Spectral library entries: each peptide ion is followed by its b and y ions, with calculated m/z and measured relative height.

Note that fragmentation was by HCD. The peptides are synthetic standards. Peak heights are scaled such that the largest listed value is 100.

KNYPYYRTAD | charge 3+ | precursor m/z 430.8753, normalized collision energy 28
134.045 24 y(1)
136.074 84 imm. Y
205.082 2 y(2)
243.145 2 b(2)
306.130 1 y(3)
313.151 2 y(5)++
406.208 35 b(3)
443.209 3 y(7)++
462.231 23 y(4)
493.248 5 b(7)++
503.261 44 b(4)
543.772 3 b(8)++
579.291 9 b(9)++
625.294 100 y(5)
666.325 11 b(5)
788.357 18 y(6)

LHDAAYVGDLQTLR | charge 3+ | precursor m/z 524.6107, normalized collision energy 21
175.119 9 y(1)
251.150 3 b(2)
259.158 7 y(4)++
288.203 10 y(2)
315.700 20 y(5)++
336.161 11 b(6)++
373.214 6 y(6)++
385.695 33 b(7)++
389.251 48 y(3)
401.725 18 y(7)++
414.206 11 b(8)++
437.214 2 b(4)
451.259 23 y(8)++
471.719 24 b(9)++
508.251 22 b(5)
517.309 75 y(4)
528.261 9 b(10)++
532.790 2 y(9)++
592.291 3 b(11)++
630.393 18 y(5)
642.815 3 b(12)++
671.315 100 b(6)
745.420 17 y(6)
770.383 19 b(7)
802.442 68 y(7)
827.405 5 b(8)
901.510 4 y(8)
942.432 24 b(9)
1055.516 3 b(10)

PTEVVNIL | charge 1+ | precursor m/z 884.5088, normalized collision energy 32
199.108 14 b(2)
245.186 2 y(2)
328.150 69 b(3)
427.219 100 b(4)
526.287 33 b(5)
640.330 31 b(6)
753.414 21 b(7)

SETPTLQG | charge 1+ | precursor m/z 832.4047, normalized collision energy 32
204.098 25 y(2)
217.082 25 b(2)
317.182 33 y(3)
318.130 31 b(3)
418.230 5 y(4)
515.282 100 y(5)
516.230 10 b(5)
616.330 16 y(6)
629.314 16 b(6)
757.373 5 b(7)

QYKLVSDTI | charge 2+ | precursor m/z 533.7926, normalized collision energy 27
132.102 100 y(1)
233.150 95 y(2)
292.129 14 b(2)
348.177 6 y(3)
417.721 5 b(7)++
420.224 7 b(3)
435.209 9 y(4)
468.245 21 b(8)++
533.308 34 b(4)
632.377 25 b(5)
719.409 9 b(6)
775.456 24 y(7)
834.436 37 b(7)
935.483 38 b(8)

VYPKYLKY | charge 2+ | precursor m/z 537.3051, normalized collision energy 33
182.081 29 y(1)
263.139 19 b(2)
310.176 31 y(2)
357.713 4 y(5)++
406.239 74 y(6)++
423.260 10 y(3)
487.771 16 y(7)++
586.324 25 y(4)
651.350 3 b(5)
714.419 15 y(5)
811.471 100 y(6)
974.535 6 y(7)

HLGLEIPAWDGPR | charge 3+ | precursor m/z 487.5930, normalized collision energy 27
175.119 2 y(1)
251.150 13 b(2)
272.172 1 y(2)
275.653 1 b(5)++
308.172 2 b(3)
315.653 3 y(5)++
329.193 36 y(3)
332.195 1 b(6)++
380.721 3 b(7)++
399.698 100 y(7)++
421.256 12 b(4)
444.220 18 y(4)
456.240 1 y(8)++
550.298 94 b(5)
630.299 48 y(5)
663.382 66 b(6)
701.337 34 y(6)
798.389 66 y(7)
831.472 10 b(8)

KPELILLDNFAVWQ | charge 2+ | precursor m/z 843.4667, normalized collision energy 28
147.076 23 y(1)
226.155 2 b(2)
333.156 100 y(2)
355.198 1 b(3)
432.224 7 y(3)
468.282 4 b(4)
503.261 1 y(4)
518.805 3 b(9)++
581.366 10 b(5)
592.340 7 b(10)++
627.858 7 b(11)++
677.392 4 b(12)++
694.450 7 b(6)
770.432 8 b(13)++
807.534 9 b(7)
922.561 7 b(8)
1036.604 7 b(9)
1183.672 7 b(10)
1254.709 28 b(11)
1353.778 78 b(12)
1539.857 8 b(13)

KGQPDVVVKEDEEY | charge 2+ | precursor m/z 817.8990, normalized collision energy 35
182.081 36 y(1)
186.124 24 b(2)
311.124 6 y(2)
314.182 100 b(3)
526.262 30 b(5)
540.806 12 b(10)++
555.272 3 y(9)++
598.320 24 b(11)++
625.330 43 b(6)
662.841 11 b(12)++
724.399 76 b(7)
727.362 13 b(13)++
812.331 55 y(6)
823.467 79 b(8)
911.399 28 y(7)
951.562 10 b(9)
1010.468 12 y(8)
1080.605 9 b(10)
1109.536 7 y(9)
1195.632 6 b(11)
1224.563 3 y(10)
1321.616 16 y(11)

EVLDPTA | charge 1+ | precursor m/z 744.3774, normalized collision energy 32
191.103 12 y(2)
229.118 35 b(2)
288.155 100 y(3)
403.182 18 y(4)
457.229 7 b(4)

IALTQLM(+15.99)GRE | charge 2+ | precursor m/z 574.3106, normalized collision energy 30
148.060 8 y(1)
185.128 100 b(2)
298.213 23 b(3)
304.162 3 y(2)
361.183 23 y(3)
375.184 8 y(6)++
399.260 12 b(4)
425.708 21 y(7)++
482.250 26 y(8)++
500.784 2 b(9)++
508.218 31 y(4)
517.769 4 y(9)++
527.319 7 b(5)
621.302 53 y(5)
640.403 2 b(6)
749.361 57 y(6)
850.409 97 y(7)
963.493 50 y(8)
1034.530 30 y(9)